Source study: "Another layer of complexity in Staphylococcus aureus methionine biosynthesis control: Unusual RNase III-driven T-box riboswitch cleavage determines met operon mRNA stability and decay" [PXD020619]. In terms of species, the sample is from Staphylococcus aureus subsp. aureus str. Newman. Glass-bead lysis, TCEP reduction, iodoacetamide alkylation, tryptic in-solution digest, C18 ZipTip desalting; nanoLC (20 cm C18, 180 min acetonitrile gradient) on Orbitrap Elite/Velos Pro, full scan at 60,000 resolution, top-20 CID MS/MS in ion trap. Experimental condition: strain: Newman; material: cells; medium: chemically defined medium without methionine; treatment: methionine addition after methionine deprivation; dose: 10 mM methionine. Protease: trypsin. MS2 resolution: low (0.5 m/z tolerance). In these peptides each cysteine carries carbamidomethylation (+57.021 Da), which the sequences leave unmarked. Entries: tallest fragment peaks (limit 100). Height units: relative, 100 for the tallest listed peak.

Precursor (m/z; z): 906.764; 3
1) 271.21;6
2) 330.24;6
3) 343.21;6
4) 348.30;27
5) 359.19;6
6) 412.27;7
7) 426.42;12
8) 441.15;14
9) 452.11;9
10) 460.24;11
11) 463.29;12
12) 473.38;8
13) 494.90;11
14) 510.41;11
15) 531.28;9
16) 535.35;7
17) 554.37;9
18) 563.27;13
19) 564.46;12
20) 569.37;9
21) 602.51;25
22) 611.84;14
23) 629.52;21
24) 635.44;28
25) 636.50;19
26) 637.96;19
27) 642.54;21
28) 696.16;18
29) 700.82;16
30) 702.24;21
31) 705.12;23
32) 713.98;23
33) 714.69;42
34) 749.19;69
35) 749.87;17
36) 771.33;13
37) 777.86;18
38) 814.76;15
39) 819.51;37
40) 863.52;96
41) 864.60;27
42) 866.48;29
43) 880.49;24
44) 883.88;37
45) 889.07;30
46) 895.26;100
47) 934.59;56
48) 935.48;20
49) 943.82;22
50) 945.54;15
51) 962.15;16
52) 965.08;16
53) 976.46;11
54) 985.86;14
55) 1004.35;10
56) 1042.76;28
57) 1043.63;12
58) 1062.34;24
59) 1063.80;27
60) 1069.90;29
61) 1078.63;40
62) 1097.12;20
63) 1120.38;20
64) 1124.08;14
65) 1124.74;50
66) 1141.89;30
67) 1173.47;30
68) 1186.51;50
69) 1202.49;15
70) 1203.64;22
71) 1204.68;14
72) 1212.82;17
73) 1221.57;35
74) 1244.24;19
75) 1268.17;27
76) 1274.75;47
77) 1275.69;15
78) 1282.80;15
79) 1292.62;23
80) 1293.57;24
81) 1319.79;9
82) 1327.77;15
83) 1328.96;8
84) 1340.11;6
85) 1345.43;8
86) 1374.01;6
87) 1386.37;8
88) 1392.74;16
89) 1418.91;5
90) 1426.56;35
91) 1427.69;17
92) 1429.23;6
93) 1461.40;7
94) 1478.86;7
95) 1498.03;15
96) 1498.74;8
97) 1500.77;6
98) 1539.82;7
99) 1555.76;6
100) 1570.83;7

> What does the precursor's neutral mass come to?
It is 2717.270 Da, since (m/z − 1.00728) × 3 gives that value.

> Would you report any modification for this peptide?
Yes, specifically a heavy SILAC label on K6 and a heavy SILAC label on R24.

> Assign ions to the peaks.
348.30 = y2, 463.29 = y3, 635.44 = y5, 863.52 = y7, 934.59 = y8, 1221.57 = y11, 1292.62 = y12, 330.24 = b3, 412.27 = b7^2, 1141.89 = b10, 1327.77 = b11, 713.98 = b12^2, 1498.03 = b13, 749.87 = b13^2, 777.86 = b14^2, 985.86 = b18^2, 1042.76 = b19^2, 1186.51 = b22^2, 1203.64 = y11-H2O, 554.37 = b5-H2O, 1124.74 = b10-NH3, 705.12 = b12-H2O^2, 819.51 = b15-H2O^2, 864.60 = y7 13C, 935.48 = y8 13C, 1204.68 = y11-H2O 13C, 1328.96 = b11 13C

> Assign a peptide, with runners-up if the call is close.
TIDELK(+8)DNGFWVAGTEANNATDYR(+10) [0.99]

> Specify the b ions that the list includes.
b3, b7, b10, b11, b12, b13, b14, b18, b19 and b22.

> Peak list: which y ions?
y2, y3, y5, y7, y8, y11 and y12.